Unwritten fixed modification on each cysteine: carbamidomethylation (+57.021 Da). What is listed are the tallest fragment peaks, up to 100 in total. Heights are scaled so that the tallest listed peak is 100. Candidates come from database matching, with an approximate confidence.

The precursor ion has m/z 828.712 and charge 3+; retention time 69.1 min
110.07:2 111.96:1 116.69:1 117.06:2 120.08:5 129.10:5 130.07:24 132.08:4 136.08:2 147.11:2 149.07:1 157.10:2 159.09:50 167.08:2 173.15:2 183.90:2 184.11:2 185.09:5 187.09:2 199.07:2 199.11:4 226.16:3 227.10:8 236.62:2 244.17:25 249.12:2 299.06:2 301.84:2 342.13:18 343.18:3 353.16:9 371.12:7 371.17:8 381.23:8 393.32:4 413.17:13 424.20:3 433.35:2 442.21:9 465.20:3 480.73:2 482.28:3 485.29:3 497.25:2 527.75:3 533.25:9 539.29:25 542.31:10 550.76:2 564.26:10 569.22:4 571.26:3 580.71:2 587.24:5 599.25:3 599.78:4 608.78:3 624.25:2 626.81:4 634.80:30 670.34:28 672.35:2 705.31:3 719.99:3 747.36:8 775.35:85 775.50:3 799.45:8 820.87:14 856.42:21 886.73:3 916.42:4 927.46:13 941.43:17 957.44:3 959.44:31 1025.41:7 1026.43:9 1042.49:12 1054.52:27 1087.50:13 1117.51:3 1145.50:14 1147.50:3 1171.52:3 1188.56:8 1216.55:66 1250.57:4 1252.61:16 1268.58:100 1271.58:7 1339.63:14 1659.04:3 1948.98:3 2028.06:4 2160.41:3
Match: RGFGDGGGAPSWAPEDAWMGTHPK [near certain]
Calculated mass: 2483.1077 Da
Bonds covered: 15 of 23
Measured neutral mass: 2483.114 Da
Residues whose order the peaks leave open: R1-D5, G6-A9, P10-S11
Fragment ions: 1268.58 y11; 775.35 b9; 1216.55 b13; 159.09 imm(W); 959.44 b11; 634.80 y11++; 670.34 y6; 539.29 y5; 244.17 y2; 856.42 y7; 342.13 internal PED; 941.43 b11-H2O; 1339.63 y12; 1145.50 b12; 413.17 internal APED; 927.46 y8; 1042.49 y9; 564.26 b12-H2O++; 533.25 b5; 442.21 internal APSW; 1188.56 a13; 747.36 a9; 227.10 internal PE; 381.23 y3; 120.08 imm(F); 129.10 y1-H2O; 185.09 internal PS; 199.11 internal PE-CO; 1250.57 y11-H2O; 599.78 b13-H2O++; 226.16 y2-H2O; 608.78 b13++; 1171.52 y10; 482.28 y4; 147.11 y1; 167.08 internal PS-H2O; 157.10 internal PS-CO; 110.07 imm(H)

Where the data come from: Sample: Homo sapiens. Peptides were fragmented with HCD.